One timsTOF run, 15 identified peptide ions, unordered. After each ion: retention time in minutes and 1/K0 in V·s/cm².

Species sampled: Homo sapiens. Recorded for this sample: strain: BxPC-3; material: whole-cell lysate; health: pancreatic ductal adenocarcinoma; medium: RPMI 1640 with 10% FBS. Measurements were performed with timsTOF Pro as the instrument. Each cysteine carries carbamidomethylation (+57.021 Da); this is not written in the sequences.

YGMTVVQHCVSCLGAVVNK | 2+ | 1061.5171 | 37.1 min | 1.253
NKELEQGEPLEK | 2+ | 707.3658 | 16.9 min | 0.999
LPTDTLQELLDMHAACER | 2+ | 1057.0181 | 45.8 min | 1.251
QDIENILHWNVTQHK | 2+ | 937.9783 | 32.0 min | 1.154
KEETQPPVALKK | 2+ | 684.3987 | 14.5 min | 0.973
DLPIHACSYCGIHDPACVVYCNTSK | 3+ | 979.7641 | 35.7 min | 1.019
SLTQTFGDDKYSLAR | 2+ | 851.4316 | 30.0 min | 1.102
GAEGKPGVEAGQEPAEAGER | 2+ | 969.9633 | 16.3 min | 1.097
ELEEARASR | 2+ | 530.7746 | 12.8 min | 0.855
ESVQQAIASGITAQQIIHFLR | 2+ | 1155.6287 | 53.0 min | 1.388
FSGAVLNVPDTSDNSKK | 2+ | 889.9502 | 27.7 min | 1.141
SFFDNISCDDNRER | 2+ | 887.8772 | 30.1 min | 1.078
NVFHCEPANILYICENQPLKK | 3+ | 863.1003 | 36.2 min | 1.063
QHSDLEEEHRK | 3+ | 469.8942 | 6.6 min | 0.753
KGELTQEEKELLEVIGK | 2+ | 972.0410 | 41.3 min | 1.226